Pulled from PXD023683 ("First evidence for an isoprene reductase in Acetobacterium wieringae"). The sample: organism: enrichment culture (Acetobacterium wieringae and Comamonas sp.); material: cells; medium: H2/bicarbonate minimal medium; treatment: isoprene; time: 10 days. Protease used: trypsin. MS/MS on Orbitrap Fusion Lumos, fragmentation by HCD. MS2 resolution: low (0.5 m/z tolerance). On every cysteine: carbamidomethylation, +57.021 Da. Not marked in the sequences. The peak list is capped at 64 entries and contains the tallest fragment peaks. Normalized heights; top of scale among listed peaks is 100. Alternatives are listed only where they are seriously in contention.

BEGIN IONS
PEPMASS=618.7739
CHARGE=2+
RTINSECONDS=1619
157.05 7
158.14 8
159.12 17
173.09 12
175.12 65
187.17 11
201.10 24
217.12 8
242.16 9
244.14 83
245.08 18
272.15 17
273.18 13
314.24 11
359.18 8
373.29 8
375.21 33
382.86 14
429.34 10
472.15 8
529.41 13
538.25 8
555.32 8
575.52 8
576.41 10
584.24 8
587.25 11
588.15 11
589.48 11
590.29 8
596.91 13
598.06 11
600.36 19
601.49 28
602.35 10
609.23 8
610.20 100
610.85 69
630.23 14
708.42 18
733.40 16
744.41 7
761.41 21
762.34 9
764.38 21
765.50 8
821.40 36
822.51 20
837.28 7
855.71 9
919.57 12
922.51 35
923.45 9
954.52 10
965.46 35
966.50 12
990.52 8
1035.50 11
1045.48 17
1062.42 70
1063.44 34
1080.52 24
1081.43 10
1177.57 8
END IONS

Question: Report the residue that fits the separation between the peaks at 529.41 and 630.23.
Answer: A difference of 100.82 is observed; it matches threonine (T), residue mass 101.05.

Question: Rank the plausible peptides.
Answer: RDGAETMWDR
Conf.: near certain

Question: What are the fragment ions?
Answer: 175.12 is y1+, 708.42 is y5+, 837.28 is y6+, 965.46 is y8+, 1080.52 is y9+, 272.15 is b2+, 529.41 is b5+, 630.23 is b6+, 761.41 is b7+, 1062.42 is b9+, 157.05 is y1-H2O+, 158.14 is y1-NH3+, 744.41 is b7-NH3+, 1045.48 is b9-NH3+, 244.14 is a2+, 733.40 is a7+, 610.20 is prec-H2O++, 159.12 is Imm-W, 762.34 is b7+ isotope, 966.50 is y8+ isotope, 1063.44 is b9+ isotope, 1081.43 is y9+ isotope